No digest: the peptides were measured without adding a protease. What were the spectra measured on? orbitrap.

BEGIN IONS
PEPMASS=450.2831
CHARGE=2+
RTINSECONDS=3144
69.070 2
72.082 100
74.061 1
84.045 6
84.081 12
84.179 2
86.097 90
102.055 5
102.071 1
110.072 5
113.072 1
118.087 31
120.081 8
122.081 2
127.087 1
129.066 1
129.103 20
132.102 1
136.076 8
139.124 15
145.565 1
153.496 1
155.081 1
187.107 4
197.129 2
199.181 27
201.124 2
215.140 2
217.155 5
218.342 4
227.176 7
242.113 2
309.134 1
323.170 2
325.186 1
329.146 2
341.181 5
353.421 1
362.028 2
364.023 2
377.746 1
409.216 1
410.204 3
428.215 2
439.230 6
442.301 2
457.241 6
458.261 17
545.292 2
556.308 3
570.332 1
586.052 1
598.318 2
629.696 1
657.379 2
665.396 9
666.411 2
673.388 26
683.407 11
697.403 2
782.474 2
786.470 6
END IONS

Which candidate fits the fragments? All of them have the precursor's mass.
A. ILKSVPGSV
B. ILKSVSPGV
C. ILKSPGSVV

Result: C, ILKSPGSVV.

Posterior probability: 0.99
Interpreted peaks:
Imm-V	72.08
Imm-K-NH3	84.08
Imm-L/I	86.10
y1	118.09
int(PG-CO)	127.09
int(PG)	155.08
int(SV)	187.11
a2	199.18
y2	217.16
b2	227.18
int(SPG)	242.11
int(SPGS)	329.15
int(PGSV)	341.18
b4	442.30
y5	458.26
y6	545.29
b7-H2O	665.40
y7	673.39
b7	683.41
b8	782.47
y8	786.47